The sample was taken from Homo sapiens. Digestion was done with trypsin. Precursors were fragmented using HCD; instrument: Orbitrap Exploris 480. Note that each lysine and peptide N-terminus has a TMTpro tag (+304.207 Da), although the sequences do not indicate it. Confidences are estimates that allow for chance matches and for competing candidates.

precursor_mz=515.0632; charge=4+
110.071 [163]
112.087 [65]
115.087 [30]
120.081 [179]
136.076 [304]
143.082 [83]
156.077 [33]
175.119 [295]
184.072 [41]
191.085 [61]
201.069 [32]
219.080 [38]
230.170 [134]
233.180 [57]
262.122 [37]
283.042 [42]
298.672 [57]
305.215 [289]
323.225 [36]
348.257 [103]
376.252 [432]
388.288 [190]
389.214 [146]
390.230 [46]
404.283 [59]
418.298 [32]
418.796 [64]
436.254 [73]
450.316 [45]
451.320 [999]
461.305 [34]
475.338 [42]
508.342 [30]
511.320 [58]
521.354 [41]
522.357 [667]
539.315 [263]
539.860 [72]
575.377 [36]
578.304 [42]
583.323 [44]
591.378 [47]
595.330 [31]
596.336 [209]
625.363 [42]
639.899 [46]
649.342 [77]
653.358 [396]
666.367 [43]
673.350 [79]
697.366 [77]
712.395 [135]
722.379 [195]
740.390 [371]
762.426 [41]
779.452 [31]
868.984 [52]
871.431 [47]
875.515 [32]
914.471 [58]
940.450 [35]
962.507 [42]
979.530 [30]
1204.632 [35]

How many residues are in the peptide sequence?
Residues: 12.

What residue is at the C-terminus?
Arginine, written R.

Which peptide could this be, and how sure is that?
VKLEAEIATYRR, 99%

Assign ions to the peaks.
R-NH3 immonium = 112.087 | Y immonium = 136.076 | y(1) = 175.119 | intact tag = 305.215 | y(6)^2 = 390.230 | b(1) = 404.283 | b(2)^2 = 418.796 | b(3)^2 = 475.338 | b(4)^2 = 539.860 | b(5)^2 = 575.377 | y(4)-NH3 = 578.304 | y(4) = 595.330 | b(6)^2 = 639.899 | y(5)-NH3 = 649.342 | y(5) = 666.367 | y(6)-NH3 = 762.426 | y(6) = 779.452 | y(8)-NH3 = 962.507 | y(8) = 979.530 | y(10)-NH3 = 1204.632

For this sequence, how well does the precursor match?
Using the theoretical m/z of 515.0645, one obtains an error of -2.6 ppm.

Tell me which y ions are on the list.
y1, y4, y5, y6 and y8.